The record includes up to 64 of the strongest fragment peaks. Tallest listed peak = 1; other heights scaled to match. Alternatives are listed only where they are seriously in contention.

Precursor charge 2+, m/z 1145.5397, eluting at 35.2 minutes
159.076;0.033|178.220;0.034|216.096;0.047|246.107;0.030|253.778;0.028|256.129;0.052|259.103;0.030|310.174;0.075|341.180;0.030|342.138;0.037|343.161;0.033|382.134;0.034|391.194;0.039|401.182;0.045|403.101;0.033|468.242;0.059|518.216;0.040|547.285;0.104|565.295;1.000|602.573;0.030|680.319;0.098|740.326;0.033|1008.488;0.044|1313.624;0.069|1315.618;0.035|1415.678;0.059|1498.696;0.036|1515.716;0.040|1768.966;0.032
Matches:
* SASGNTSGLTTGTFTNLDPGTYK (confidence 90%)
PTMs: none; Monoisotopic mass: 2289.0761 Da; Error: -4.9 ppm; Explained intensity: 79%; Bonds covered: 10 of 22; Protein: SprB (sprB, A1E5U5); Taxon: Flavobacterium johnsoniae; Neutral mass: 2289.065 Da; Peptide ends: one end was not made by the enzyme; Order not fixed by the main ion series: S1-A2, G4-T6, S7-L9, G12-F14, T15-L17, G20-T21, Y22-K23
Explained peaks: 310.174 y2, 468.242 y4, 565.295 y5, 680.319 y6, 1008.488 y9, 1313.624 y12, 1515.716 y14, 159.076 b2, 246.107 b3, 518.216 b6, 547.285 y5-H2O, 1498.696 y14-NH3, 216.096 internal NT, 256.129 internal PGT, 259.103 internal SGN, 343.161 internal NLD

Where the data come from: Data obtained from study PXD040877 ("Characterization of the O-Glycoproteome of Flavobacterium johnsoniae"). The sample derives from Flavobacterium johnsoniae UW101. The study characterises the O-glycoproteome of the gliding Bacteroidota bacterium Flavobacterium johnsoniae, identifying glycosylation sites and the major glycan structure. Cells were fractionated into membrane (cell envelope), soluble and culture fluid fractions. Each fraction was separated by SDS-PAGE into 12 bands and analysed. enzyme=trypsin. MS used: Orbitrap Fusion Lumos.